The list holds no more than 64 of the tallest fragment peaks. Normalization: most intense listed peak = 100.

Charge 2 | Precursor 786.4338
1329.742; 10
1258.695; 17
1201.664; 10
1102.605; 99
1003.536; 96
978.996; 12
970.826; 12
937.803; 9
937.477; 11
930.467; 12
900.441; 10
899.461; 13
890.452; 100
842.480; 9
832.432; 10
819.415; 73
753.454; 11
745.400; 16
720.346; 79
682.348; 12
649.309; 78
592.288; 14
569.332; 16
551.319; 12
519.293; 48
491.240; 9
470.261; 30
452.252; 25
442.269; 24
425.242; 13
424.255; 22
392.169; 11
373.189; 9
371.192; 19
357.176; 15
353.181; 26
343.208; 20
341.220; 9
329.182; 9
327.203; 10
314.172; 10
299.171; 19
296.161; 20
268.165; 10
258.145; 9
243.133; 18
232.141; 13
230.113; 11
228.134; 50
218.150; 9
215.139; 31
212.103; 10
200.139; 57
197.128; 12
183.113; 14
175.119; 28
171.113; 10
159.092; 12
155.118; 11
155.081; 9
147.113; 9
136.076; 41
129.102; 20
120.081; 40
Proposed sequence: ELAGVVLAVAGTVC(+57.02)GR [firm, 99%]
Modifications: carbamidomethylation on C14
Molecular formula: C67H118N20O21S
Error: +1.9 ppm
Bonds covered: 14 of 15
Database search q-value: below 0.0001
From protein: Conserved integral membrane protein (FRAAL5339, Q0REY0)
Location: 28-43
Precursor neutral mass: 1570.853 Da
Order not fixed by the main ion series: E1-L2
Fragment annotation:
1329.742; 10 y14
1258.695; 17 y13
1201.664; 10 y12
1102.605; 99 y11
1003.536; 96 y10
978.996; 12 none
970.826; 12 none
937.803; 9 none
937.477; 11 none
930.467; 12 none
900.441; 10 none
899.461; 13 none
890.452; 100 y9
842.480; 9 none
832.432; 10 none
819.415; 73 y8
753.454; 11 b8
745.400; 16 none
720.346; 79 y7
682.348; 12 none
649.309; 78 y6
592.288; 14 y5
569.332; 16 b6
551.319; 12 b6-18
519.293; 48 none
491.240; 9 y4
470.261; 30 b5
452.252; 25 b5-18
442.269; 24 a5
425.242; 13 none
424.255; 22 none
392.169; 11 y3
373.189; 9 none
371.192; 19 b4
357.176; 15 none
353.181; 26 b4-18
343.208; 20 none
341.220; 9 internal LAGV
329.182; 9 internal VAGT
327.203; 10 internal AGVV
314.172; 10 b3
299.171; 19 internal AVAG
296.161; 20 b3-18
268.165; 10 none
258.145; 9 internal GTV
243.133; 18 b2
232.141; 13 y2
230.113; 11 internal AGT
228.134; 50 internal AGV
218.150; 9 none
215.139; 31 a2
212.103; 10 internal AGT-18
200.139; 57 none
197.128; 12 none
183.113; 14 none
175.119; 28 y1
171.113; 10 internal AV
159.092; 12 none
155.118; 11 none
155.081; 9 none
147.113; 9 none
136.076; 41 none
129.102; 20 none
120.081; 40 none

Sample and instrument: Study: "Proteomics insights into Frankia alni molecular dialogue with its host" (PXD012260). Sample origin: Frankia alni ACN14a. Sample conditions: strain: ACN14a. Digestion: trypsin. The mass spectrometer used for acquisition was Q Exactive.